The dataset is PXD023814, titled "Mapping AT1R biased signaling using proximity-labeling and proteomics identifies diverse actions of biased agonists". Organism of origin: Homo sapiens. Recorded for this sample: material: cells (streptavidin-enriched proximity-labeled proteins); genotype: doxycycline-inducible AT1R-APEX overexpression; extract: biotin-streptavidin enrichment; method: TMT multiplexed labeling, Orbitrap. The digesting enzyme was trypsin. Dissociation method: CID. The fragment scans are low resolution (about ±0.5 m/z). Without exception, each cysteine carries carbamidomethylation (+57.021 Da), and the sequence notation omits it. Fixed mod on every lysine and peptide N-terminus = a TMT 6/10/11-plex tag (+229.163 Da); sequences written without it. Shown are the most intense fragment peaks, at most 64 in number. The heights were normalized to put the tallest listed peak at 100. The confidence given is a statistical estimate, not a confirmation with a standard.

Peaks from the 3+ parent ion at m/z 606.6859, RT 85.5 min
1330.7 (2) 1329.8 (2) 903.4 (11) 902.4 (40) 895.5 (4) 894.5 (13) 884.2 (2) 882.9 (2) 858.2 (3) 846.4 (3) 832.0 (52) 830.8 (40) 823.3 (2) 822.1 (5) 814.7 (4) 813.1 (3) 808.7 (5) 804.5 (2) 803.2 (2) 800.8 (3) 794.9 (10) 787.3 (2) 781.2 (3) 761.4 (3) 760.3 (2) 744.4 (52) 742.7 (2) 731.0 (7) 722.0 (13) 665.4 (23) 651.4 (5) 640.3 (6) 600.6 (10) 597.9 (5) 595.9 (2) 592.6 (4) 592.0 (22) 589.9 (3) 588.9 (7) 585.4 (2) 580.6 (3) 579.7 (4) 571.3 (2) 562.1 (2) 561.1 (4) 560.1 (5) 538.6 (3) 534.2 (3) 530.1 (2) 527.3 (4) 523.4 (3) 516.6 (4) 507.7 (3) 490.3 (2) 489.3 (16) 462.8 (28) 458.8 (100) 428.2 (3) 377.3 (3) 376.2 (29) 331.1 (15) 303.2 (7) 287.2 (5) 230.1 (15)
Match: TPVLFDIYEIK + a sodium ion in place of a proton (+21.982 Da) (site open) (90%)
From protein: Annexin A11 (ANXA11, P50995); Location: 272-282
Peak annotations:
376.2 y(1)
489.3 y(2)
894.5 y(5)
744.4 y(10)^2
331.1 b(1)
428.2 b(2)
527.3 b(3)
640.3 b(4)
787.3 b(5)
462.8 b(6)^2
1329.8 b(9)
665.4 b(9)^2
722.0 b(10)^2
592.0 b(8)-H2O^2
303.2 a(1)
377.3 y(1) isotope
490.3 y(2) isotope
895.5 y(5) isotope
1330.7 b(9) isotope